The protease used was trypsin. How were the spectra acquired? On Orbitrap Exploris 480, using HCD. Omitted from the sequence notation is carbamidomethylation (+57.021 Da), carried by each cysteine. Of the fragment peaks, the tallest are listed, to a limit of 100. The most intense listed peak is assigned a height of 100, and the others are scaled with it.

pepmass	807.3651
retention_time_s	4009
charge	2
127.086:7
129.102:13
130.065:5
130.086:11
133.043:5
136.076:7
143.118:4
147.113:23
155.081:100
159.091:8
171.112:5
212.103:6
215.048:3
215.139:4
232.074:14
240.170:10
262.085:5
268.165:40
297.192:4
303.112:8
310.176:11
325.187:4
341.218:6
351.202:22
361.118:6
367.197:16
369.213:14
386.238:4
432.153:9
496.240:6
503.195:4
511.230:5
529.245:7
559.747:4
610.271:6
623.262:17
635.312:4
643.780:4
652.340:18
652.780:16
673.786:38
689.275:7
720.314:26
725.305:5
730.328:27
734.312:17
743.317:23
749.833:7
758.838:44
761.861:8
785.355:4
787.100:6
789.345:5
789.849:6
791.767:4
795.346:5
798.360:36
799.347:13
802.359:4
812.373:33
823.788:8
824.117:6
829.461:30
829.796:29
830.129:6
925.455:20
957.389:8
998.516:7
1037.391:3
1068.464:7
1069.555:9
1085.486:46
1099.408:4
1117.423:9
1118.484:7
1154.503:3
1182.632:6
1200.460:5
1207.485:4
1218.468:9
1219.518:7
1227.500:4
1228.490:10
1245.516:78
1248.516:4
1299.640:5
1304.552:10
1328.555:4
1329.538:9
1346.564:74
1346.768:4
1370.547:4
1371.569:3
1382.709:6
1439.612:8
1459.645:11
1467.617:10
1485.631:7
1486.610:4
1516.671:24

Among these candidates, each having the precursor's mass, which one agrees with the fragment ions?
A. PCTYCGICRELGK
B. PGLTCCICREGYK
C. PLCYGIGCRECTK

Pick B, PGLTCCICREGYK. b and y ions matched: 5 for A, 28 for B and 5 for C.

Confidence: 99%
Identified fragments:
* 147.113 = y1
* 310.176 = y2
* 367.197 = y3
* 496.240 = y4
* 652.340 = y5
* 812.373 = y6
* 925.455 = y7
* 1085.486 = y8
* 1245.516 = y9
* 623.262 = y9++
* 1346.564 = y10
* 673.786 = y10++
* 1459.645 = y11
* 730.328 = y11++
* 1516.671 = y12
* 758.838 = y12++
* 155.081 = b2
* 268.165 = b3
* 369.213 = b4
* 529.245 = b5
* 689.275 = b6
* 802.359 = b7
* 1118.484 = b9
* 559.747 = b9++
* 1304.552 = b11
* 652.780 = b11++
* 1467.617 = b12
* 734.312 = b12++
* 129.102 = y1-H2O
* 130.086 = y1-NH3
* 635.312 = y5-NH3
* 795.346 = y6-NH3
* 1068.464 = y8-NH3
* 1227.500 = y9-H2O
* 1228.490 = y9-NH3
* 1328.555 = y10-H2O
* 1329.538 = y10-NH3
* 749.833 = y12-H2O++
* 351.202 = b4-H2O
* 511.230 = b5-H2O
* 643.780 = b11-H2O++
* 725.305 = b12-H2O++
* 127.086 = a2
* 240.170 = a3
* 341.218 = a4
* 798.360 = p-H2O++
* 143.118 = internal GL-CO
* 171.112 = internal GL
* 215.139 = internal LT
* 262.085 = internal TC
* 133.043 = Imm-C(cam)
* 136.076 = Imm-Y